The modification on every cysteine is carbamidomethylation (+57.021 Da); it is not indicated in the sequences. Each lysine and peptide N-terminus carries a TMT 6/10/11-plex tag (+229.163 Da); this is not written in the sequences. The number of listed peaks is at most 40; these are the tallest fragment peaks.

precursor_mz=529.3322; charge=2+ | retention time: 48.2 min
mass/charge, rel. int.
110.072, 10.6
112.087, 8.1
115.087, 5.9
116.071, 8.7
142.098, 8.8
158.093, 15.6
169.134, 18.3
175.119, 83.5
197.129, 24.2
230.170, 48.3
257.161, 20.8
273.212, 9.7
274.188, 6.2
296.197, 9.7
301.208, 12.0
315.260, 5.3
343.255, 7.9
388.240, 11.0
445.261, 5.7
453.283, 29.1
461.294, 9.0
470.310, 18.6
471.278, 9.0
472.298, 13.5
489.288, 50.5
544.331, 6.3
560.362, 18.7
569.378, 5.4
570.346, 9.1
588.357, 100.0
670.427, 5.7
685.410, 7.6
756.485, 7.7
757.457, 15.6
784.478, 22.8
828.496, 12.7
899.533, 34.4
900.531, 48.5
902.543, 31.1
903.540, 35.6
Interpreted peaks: 175.119: y1 +R, 274.188: y2 +V, 470.310: y4 +PV, 569.378: y5 +V, 670.427: y6 +T, 757.457: y7 +S, 301.208: b1 +A, 388.240: b2 +S, 489.288: b3 +T, 588.357: b4 +V, 685.410: b5 +P, 784.478: b6 +V, 158.093: y1-NH3, 257.161: y2-NH3, 453.283: y4-NH3, 471.278: b3-H2O, 570.346: b4-H2O, 273.212: a1, 461.294: a3, 560.362: a4, 756.485: a6, 169.134: int(VP-CO), 197.129: int(VP), 296.197: int(VPV), 112.087: imm R-NH3, 230.170: tag ion
Proposed peptide: ASTVPVVR
Estimated confidence: 99%
Modified residues: only the fixed ones | Molecular formula: C44[13C]4H85N12[15N]O13 | Theoretical neutral mass: 1056.6494 Da | Explained intensity: 71% | Backbone bonds with an ion: 7 of 7 | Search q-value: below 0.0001 | From protein: Dynactin subunit 4 (DCTN4-p62, Q7K130) | Protein's organism: Drosophila melanogaster | Neutral mass: 1056.650 Da

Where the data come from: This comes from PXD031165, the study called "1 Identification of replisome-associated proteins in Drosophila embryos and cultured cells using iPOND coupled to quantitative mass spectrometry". Sample from Drosophila melanogaster. Conditions of this sample: extract: iPOND streptavidin pull-down of EdU-labelled nascent chromatin; multiplexed conditions: EdU pulse and thymidine chase replicates. Digestion of the proteins employed trypsin. The technique used to fragment the peptides was HCD.